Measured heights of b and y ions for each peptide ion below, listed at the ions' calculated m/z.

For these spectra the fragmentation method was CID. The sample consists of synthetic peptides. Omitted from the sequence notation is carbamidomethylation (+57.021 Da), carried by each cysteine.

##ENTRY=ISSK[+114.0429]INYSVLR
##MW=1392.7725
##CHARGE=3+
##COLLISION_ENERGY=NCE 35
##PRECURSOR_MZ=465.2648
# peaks
pk 175.119 3 = y1
pk 201.123 19 = b2
pk 237.655 4 = y4 2+
pk 265.650 1 = b4 2+
pk 288.155 27 = b3
pk 319.187 22 = y5 2+
pk 322.192 7 = b5 2+
pk 376.208 26 = y6 2+
pk 379.214 26 = b6 2+
pk 387.271 49 = y3
pk 432.751 10 = y7 2+
pk 474.303 100 = y4
pk 504.261 10 = b8 2+
pk 530.293 12 = b4
pk 553.796 6 = b9 2+
pk 597.336 67 = y9 2+
pk 637.367 54 = y5
pk 640.852 40 = y10 2+
pk 643.377 23 = b5
pk 751.410 12 = y6
pk 757.420 10 = b6
pk 864.494 2 = y7
pk 920.484 2 = b7

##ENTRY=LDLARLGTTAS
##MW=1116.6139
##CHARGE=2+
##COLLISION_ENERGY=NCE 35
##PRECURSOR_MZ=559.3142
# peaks
pk 229.118 27 = b2
pk 278.135 8 = y3
pk 341.716 4 = b6 2+
pk 342.202 23 = b3
pk 379.182 19 = y4
pk 413.239 19 = b4
pk 420.751 8 = b8 2+
pk 436.204 35 = y5
pk 445.259 100 = y9 2+
pk 471.274 8 = b9 2+
pk 502.772 8 = y10 2+
pk 506.793 4 = b10 2+
pk 549.288 73 = y6
pk 569.341 73 = b5
pk 682.425 73 = b6
pk 705.389 69 = y7
pk 739.446 81 = b7
pk 776.426 85 = y8
pk 840.494 77 = b8
pk 889.510 85 = y9
pk 1004.537 12 = y10

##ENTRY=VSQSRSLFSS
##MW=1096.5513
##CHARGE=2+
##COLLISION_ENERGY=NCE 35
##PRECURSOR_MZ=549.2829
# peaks
pk 193.082 12 = y2
pk 315.166 2 = b3
pk 340.150 12 = y3
pk 379.711 2 = b7 2+
pk 402.198 5 = b4
pk 453.234 29 = y4
pk 456.233 11 = y8 2+
pk 496.762 28 = b9 2+
pk 499.749 9 = y9 2+
pk 540.266 100 = y5
pk 558.299 6 = b5
pk 645.331 4 = b6
pk 696.367 5 = y6
pk 758.416 38 = b7
pk 783.400 6 = y7
pk 905.484 53 = b8
pk 911.458 3 = y8
pk 998.490 3 = y9

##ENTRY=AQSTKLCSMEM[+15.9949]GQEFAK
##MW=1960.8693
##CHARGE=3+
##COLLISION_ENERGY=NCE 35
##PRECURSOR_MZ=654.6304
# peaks
pk 200.103 4 = b2
pk 218.150 1 = y2
pk 287.135 1 = b3
pk 365.218 2 = y3
pk 413.692 2 = y7 2+
pk 478.213 3 = y8 2+
pk 494.261 4 = y4
pk 504.236 2 = b9 2+
pk 543.733 2 = y9 2+
pk 568.757 2 = b10 2+
pk 587.249 3 = y10 2+
pk 622.320 5 = y5
pk 629.362 2 = b6
pk 642.275 4 = b11 2+
pk 667.265 2 = y11 2+
pk 679.341 11 = y6
pk 723.807 2 = y12 2+
pk 734.815 2 = b13 2+
pk 787.854 2 = y13 2+
pk 789.392 2 = b7
pk 826.376 8 = y7
pk 838.378 13 = y14 2+
pk 872.871 15 = b15 2+
pk 876.424 2 = b8
pk 881.894 100 = y15 2+
pk 908.389 5 = b16 2+
pk 955.419 9 = y8
pk 1007.465 2 = b9

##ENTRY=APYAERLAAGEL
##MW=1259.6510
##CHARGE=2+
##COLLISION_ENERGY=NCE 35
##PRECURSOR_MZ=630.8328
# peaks
pk 261.145 3 = y2
pk 318.166 6 = y3
pk 332.160 5 = b3
pk 389.203 13 = y4
pk 401.216 19 = b7 2+
pk 403.198 5 = b4
pk 436.735 6 = b8 2+
pk 460.240 5 = y5
pk 465.256 3 = y9 2+
pk 472.253 8 = b9 2+
pk 500.764 7 = b10 2+
pk 532.240 5 = b5
pk 546.788 5 = y10 2+
pk 565.285 100 = b11 2+
pk 573.324 7 = y6
pk 595.314 18 = y11 2+
pk 688.341 8 = b6
pk 729.425 8 = y7
pk 801.425 15 = b7
pk 858.468 13 = y8
pk 872.462 57 = b8
pk 929.505 15 = y9
pk 943.500 39 = b9
pk 1000.521 12 = b10
pk 1092.568 12 = y10
pk 1129.564 7 = b11

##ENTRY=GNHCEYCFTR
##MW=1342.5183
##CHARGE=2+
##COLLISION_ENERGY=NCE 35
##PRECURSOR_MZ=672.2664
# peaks
pk 276.167 3 = y2
pk 309.131 7 = b3
pk 423.235 6 = y3
pk 469.161 11 = b4
pk 518.205 6 = y7 2+
pk 534.687 1 = b8 2+
pk 583.266 16 = y4
pk 586.734 100 = y8 2+
pk 598.204 14 = b5
pk 643.756 6 = y9 2+
pk 746.329 28 = y5
pk 761.267 10 = b6
pk 875.372 35 = y6
pk 921.298 3 = b7
pk 1035.402 52 = y7
pk 1068.366 3 = b8
pk 1169.414 5 = b9
pk 1172.461 2 = y8

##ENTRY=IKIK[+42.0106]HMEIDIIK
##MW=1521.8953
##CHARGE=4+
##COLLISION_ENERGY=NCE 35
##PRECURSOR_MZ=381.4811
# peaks
pk 147.113 7 = y1
pk 187.144 7 = y3 2+
pk 242.186 6 = b2
pk 244.658 3 = y4 2+
pk 260.197 38 = y2
pk 301.200 4 = y5 2+
pk 308.177 10 = b7 3+
pk 331.721 7 = b5 2+
pk 345.872 3 = b8 3+
pk 373.281 39 = y3
pk 421.909 7 = b10 3+
pk 427.913 10 = y10 3+
pk 431.241 3 = y7 2+
pk 461.763 25 = b7 2+
pk 470.611 22 = y11 3+
pk 488.308 21 = y4
pk 518.305 40 = b8 2+
pk 575.818 100 = b9 2+
pk 601.392 2 = y5
pk 632.360 11 = b10 2+

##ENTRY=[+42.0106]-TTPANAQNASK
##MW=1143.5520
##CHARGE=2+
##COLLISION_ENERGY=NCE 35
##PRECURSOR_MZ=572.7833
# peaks
pk 234.145 2 = y2
pk 245.113 1 = b2
pk 305.182 2 = y3
pk 342.166 1 = b3
pk 413.203 1 = b4
pk 419.225 4 = y4
pk 450.730 100 = y9 2+
pk 501.254 32 = y10 2+
pk 527.246 1 = b5
pk 547.283 7 = y5
pk 598.283 6 = b6
pk 618.321 4 = y6
pk 726.342 2 = b7
pk 732.363 5 = y7
pk 803.401 1 = y8
pk 840.385 1 = b8
pk 900.453 16 = y9
pk 911.422 5 = b9
pk 998.454 2 = b10

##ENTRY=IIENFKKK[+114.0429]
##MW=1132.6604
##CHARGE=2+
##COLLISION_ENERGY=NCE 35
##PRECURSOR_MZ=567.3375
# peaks
pk 227.175 12 = b2
pk 261.156 4 = y1
pk 332.711 2 = y4 2+
pk 356.218 6 = b3
pk 373.216 3 = b6 2+
pk 389.251 21 = y2
pk 389.732 5 = y5 2+
pk 437.263 4 = b7 2+
pk 454.253 49 = y6 2+
pk 470.261 2 = b4
pk 510.795 100 = y7 2+
pk 517.346 25 = y3
pk 617.329 5 = b5
pk 664.414 10 = y4
pk 745.424 5 = b6
pk 778.457 27 = y5
pk 873.519 3 = b7
pk 907.500 47 = y6
pk 1020.584 2 = y7